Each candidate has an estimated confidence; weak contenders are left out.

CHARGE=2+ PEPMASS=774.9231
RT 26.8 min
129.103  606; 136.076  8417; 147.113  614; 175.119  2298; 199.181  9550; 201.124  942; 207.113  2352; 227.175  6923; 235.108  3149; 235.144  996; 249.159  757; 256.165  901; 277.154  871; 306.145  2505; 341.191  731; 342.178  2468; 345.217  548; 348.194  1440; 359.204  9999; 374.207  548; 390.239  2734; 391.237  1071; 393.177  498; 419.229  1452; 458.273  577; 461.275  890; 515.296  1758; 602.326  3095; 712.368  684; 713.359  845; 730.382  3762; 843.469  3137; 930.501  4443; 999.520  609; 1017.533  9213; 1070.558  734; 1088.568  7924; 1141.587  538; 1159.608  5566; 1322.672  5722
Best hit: LIYAASSLQSGVPSR
Posterior probability: 0.99
Runners-up: nothing close
PTMs: none; Bonds covered: 12 of 14; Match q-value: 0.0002; Order not fixed by the main ion series: P13-S14
Peak identities: imm. Y at 136.076, y(1) at 175.119, a(2) at 199.181, SL internal at 201.124, YA-CO internal at 207.113, b(2) at 227.175, YA internal at 235.108, IY-CO internal at 249.159, IY internal at 277.154, YAA internal at 306.145, y(3)-H2O at 341.191, y(3)-NH3 at 342.178, IYA internal at 348.194, y(3) at 359.204, b(3) at 390.239, YAAS internal at 393.177, IYAA internal at 419.229, y(4) at 458.273, b(4) at 461.275, y(5) at 515.296, y(6) at 602.326, y(7)-H2O at 712.368, y(7)-NH3 at 713.359, y(7) at 730.382, y(8) at 843.469, y(9) at 930.501, y(10)-H2O at 999.520, y(10) at 1017.533, y(11)-H2O at 1070.558, y(11) at 1088.568, y(12)-H2O at 1141.587, y(12) at 1159.608, y(13) at 1322.672

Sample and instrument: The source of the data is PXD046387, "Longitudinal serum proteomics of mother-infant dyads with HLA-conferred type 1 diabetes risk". The sample under study is from Homo sapiens. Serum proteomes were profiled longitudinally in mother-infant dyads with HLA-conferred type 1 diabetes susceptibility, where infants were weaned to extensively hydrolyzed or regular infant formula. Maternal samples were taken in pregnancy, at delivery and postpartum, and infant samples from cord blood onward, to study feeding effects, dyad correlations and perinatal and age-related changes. The digesting enzyme was trypsin. How were the spectra acquired? On Q Exactive HF, using HCD.